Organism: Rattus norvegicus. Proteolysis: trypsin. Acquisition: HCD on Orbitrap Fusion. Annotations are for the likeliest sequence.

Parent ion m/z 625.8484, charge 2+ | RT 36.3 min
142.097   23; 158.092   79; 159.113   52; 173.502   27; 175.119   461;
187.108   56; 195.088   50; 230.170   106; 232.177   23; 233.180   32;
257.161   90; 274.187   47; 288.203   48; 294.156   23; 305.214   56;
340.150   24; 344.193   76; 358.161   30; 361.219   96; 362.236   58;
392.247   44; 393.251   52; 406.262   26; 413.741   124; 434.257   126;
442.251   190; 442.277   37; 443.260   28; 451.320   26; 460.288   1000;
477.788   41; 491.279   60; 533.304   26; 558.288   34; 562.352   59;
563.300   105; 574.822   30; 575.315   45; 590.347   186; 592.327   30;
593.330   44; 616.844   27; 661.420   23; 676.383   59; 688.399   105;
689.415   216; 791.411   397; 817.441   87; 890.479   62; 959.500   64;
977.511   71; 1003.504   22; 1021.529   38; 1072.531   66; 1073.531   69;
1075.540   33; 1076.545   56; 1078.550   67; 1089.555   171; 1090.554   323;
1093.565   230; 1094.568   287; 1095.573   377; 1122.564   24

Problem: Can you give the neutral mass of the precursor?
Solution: Multiplying (m/z − 1.00728) by 2 gives a neutral mass of 1249.682 Da.

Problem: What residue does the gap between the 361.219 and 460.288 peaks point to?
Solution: The spacing comes out at 99.069. That corresponds to valine (V), residue mass 99.068.

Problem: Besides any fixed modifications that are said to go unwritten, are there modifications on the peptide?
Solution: Yes, specifically a TMTpro tag on the N-terminus.

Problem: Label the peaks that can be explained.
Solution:
- y1 +R, 175.119
- y2 +V, 274.187
- y3 +S, 361.219
- y4 +V, 460.288
- y5 +D, 575.315
- y6 +L, 688.399
- y7 +E, 817.441
- b1 +[+304.2071]-E, 434.257
- b2 +E, 563.300
- b3 +L, 676.383
- b4 +D, 791.411
- b5 +V, 890.479
- b6 +S, 977.511
- y1-17, 158.092
- y2-17, 257.161
- y3-17, 344.193
- y4-18, 442.277
- y4-17, 443.260
- y5-17, 558.288
- b6-18, 959.500
- a1, 406.262
- p-18^2+, 616.844
- internal VS-28, 159.113
- internal VS, 187.108
- internal ELD-18, 340.150
- internal ELD, 358.161
- tag ion, 305.214

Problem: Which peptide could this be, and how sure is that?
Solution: [+304.2071]-EELDVSVR - 99%